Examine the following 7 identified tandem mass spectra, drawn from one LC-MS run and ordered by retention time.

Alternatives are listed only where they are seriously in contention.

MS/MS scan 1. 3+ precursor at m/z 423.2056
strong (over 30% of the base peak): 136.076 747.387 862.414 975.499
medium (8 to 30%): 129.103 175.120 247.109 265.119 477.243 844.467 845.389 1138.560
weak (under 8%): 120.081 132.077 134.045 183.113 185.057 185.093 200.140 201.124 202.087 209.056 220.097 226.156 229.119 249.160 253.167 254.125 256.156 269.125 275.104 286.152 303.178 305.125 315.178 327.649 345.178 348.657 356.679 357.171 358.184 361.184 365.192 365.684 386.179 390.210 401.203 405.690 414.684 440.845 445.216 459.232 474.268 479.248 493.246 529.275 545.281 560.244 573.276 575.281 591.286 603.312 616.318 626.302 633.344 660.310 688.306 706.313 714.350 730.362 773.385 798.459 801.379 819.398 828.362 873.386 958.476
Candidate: EYIDNRSSQR
Probability: 0.99
Theoretical neutral mass: 1266.5953 Da; Bonds covered: 9 of 9; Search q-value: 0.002; Protein's organism: Homo sapiens; Measured neutral mass: 1266.595 Da
Fragment matches: 136.076: imm(Y) | 175.120: y1 | 201.124: int. ID-CO | 229.119: int. ID | 265.119: a2 | 275.104: b2-H2O | 286.152: y2-NH3 | 303.178: y2 | 358.184: int. NRS | 365.192: y6-H2O(2+) | 365.684: y6-NH3(2+) | 386.179: int. DNR | 390.210: y3 | 445.216: int. NRSS | 459.232: y4-H2O | 477.243: y4 | 479.248: y8-H2O(2+) | 616.318: y5-NH3 | 633.344: y5 | 730.362: y6-NH3 | 747.387: y6 | 845.389: y7-NH3 | 862.414: y7 | 958.476: y8-NH3 | 975.499: y8 | 1138.560: y9

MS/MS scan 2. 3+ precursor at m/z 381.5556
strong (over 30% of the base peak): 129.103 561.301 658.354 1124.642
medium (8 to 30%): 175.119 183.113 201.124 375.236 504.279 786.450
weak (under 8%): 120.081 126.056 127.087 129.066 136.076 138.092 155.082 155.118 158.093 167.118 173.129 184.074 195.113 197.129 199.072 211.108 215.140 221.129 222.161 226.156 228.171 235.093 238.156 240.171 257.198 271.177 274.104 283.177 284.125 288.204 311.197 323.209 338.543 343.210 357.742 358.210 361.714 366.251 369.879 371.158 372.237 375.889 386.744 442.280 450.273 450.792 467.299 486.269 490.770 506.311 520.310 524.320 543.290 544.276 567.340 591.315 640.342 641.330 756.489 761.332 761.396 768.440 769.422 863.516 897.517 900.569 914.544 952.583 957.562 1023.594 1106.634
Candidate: EVKKPGESLR
Probability: 0.99
Theoretical neutral mass: 1141.6455 Da; Bonds covered: 9 of 9; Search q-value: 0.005; Protein's organism: Homo sapiens; Measured neutral mass: 1141.645 Da
Fragment matches: 127.087: int. PG-CO | 155.082: int. PG | 158.093: y1-NH3 | 175.119: y1 | 201.124: a2 | 211.108: b2-H2O | 226.156: int. KP | 228.171: int. VK | 257.198: int. KK | 271.177: y2-NH3 | 274.104: int. GES | 283.177: int. KPG | 284.125: int. PGE | 288.204: y2 | 338.543: y9(3+) | 358.210: y3-NH3 | 371.158: int. PGES | 375.236: y3 | 467.299: b4-H2O | 486.269: y4-H2O | 504.279: y4 | 543.290: y5-H2O | 544.276: y5-NH3 | 561.301: y5 | 640.342: y6-H2O | 641.330: y6-NH3 | 658.354: y6 | 769.422: y7-NH3 | 786.450: y7 | 897.517: y8-NH3 | 914.544: y8

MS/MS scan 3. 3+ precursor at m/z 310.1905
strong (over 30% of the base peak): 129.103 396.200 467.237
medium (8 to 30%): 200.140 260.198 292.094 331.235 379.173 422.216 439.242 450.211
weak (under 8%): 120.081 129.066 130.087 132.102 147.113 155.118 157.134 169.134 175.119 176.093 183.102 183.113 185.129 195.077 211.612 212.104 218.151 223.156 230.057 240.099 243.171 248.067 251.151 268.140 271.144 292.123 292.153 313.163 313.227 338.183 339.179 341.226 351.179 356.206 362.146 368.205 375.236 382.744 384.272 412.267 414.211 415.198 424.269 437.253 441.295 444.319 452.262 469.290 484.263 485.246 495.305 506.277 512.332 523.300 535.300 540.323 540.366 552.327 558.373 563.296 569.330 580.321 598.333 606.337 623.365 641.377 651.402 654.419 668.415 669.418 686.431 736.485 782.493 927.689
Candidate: EQRAIAKI
Probability: 0.99
Theoretical neutral mass: 927.5502 Da; Bonds covered: 5 of 7; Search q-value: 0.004; Protein's organism: Homo sapiens; Measured neutral mass: 927.550 Da
Fragment matches: 132.102: y1 | 240.099: b2-H2O | 243.171: y2-NH3 | 260.198: y2 | 313.227: y3-H2O | 331.235: y3 | 356.206: int. QRA | 396.200: b3-H2O | 412.267: int. RAIA | 414.211: b3 | 444.319: y4 | 467.237: b4-H2O | 469.290: int. QRAI | 485.246: b4 | 580.321: b5-H2O | 598.333: b5 | 782.493: y7-NH3

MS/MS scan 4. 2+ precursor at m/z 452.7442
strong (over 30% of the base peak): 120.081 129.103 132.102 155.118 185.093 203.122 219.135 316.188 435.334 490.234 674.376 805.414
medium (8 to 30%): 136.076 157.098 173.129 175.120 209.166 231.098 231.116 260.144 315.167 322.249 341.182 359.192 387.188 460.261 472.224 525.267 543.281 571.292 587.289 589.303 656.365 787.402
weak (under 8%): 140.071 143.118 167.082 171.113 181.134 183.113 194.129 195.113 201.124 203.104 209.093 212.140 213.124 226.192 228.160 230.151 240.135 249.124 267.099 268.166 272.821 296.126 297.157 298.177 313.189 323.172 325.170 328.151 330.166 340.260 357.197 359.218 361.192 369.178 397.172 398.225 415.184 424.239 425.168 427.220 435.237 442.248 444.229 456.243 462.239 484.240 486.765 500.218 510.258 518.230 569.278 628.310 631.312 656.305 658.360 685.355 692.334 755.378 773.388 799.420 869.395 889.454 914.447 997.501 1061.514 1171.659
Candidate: VMKTEPSI
Probability: 0.99
Theoretical neutral mass: 903.4736 Da; Bonds covered: 6 of 7; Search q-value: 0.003; Protein's organism: Homo sapiens; Measured neutral mass: 903.474 Da
Fragment matches: 132.102: y1 | 201.124: y2-H2O | 203.122: a2 | 219.135: y2 | 231.116: b2 | 298.177: y3-H2O | 316.188: y3 | 328.151: int. TEP | 341.182: int. KTE-H2O | 359.192: int. KTE | 361.192: int. MKT | 415.184: int. TEPS | 427.220: y4-H2O | 442.248: b4-H2O | 444.229: precursor-NH3(2+) | 460.261: b4 | 490.234: int. MKTE | 571.292: b5-H2O | 589.303: b5 | 656.365: y6-H2O | 674.376: y6 | 755.378: b7-H2O | 773.388: b7 | 787.402: y7-H2O | 805.414: y7

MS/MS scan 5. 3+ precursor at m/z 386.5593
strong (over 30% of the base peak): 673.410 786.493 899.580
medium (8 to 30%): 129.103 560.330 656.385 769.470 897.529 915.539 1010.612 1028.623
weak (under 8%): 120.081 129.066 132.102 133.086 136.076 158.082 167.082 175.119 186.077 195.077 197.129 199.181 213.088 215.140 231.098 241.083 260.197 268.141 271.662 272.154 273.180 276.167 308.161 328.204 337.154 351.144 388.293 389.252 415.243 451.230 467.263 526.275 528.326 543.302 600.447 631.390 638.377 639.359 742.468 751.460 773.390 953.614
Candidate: EEIIQRTRL
Probability: 0.99
Theoretical neutral mass: 1156.6564 Da; Bonds covered: 7 of 8; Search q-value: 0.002; Protein's organism: Homo sapiens; Measured neutral mass: 1156.656 Da
Fragment matches: 132.102: y1 | 231.098: a2 | 241.083: b2-H2O | 273.180: y4(2+) | 328.204: y5-H2O(2+) | 389.252: y3 | 528.326: y4-NH3 | 656.385: y5-NH3 | 673.410: y5 | 769.470: y6-NH3 | 786.493: y6 | 899.580: y7 | 1010.612: y8-H2O | 1028.623: y8

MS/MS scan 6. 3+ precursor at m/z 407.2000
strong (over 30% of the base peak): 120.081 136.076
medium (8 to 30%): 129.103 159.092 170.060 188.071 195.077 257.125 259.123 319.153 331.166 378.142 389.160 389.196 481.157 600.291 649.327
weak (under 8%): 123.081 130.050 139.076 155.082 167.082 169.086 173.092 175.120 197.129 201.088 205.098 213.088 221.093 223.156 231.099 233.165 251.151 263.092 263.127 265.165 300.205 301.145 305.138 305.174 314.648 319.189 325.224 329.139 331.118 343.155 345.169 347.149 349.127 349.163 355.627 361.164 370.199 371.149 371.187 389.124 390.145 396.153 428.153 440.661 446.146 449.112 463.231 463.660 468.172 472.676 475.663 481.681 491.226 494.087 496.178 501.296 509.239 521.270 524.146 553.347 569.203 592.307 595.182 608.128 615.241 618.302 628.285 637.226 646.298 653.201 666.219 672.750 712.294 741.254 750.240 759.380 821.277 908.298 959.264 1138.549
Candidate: EEHIHIQQW
Probability: 0.90
Theoretical neutral mass: 1218.5782 Da; Bonds covered: 5 of 8; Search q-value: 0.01; Protein's organism: Homo sapiens; Measured neutral mass: 1218.578 Da
Fragment matches: 159.092: imm(W) | 205.098: y1 | 231.099: a2 | 314.648: b5-H2O(2+) | 371.187: b6-H2O(2+) | 378.142: b3-H2O | 396.153: b3 | 491.226: b4-H2O | 509.239: b4 | 618.302: a5 | 628.285: b5-H2O | 646.298: b5 | 759.380: b6

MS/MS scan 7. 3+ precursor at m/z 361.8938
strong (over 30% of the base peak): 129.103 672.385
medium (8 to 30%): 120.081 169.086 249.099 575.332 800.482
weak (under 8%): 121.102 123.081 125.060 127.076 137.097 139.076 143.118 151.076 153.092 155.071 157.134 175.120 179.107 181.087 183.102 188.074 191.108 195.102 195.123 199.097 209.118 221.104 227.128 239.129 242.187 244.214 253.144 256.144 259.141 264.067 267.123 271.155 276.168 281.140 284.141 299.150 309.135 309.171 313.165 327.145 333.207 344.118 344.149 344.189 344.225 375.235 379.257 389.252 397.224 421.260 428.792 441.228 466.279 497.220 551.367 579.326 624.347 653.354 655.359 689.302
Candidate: VALKPWITR
Probability: 0.99
Theoretical neutral mass: 1082.6600 Da; Bonds covered: 6 of 8; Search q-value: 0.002; Protein's organism: Homo sapiens; Measured neutral mass: 1082.660 Da
Fragment matches: 143.118: a2 | 175.120: y1 | 259.141: y2-NH3 | 276.168: y2 | 389.252: y3 | 397.224: int. PWI | 575.332: y4 | 655.359: y5-NH3 | 672.385: y5 | 800.482: y6

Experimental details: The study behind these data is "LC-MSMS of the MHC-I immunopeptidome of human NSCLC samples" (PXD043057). The sample derives from Homo sapiens. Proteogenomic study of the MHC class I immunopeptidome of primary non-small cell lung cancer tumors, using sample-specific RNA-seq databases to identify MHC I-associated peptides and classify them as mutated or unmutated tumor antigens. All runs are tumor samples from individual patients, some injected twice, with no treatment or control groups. The sample: material: lung tumor tissue; clinical group: non-small cell lung carcinoma; extract: MHC class I immunoprecipitation (W6/32), eluted peptides. A protease was not used on the sample before the peptides were measured. Note that the instrument was orbitrap.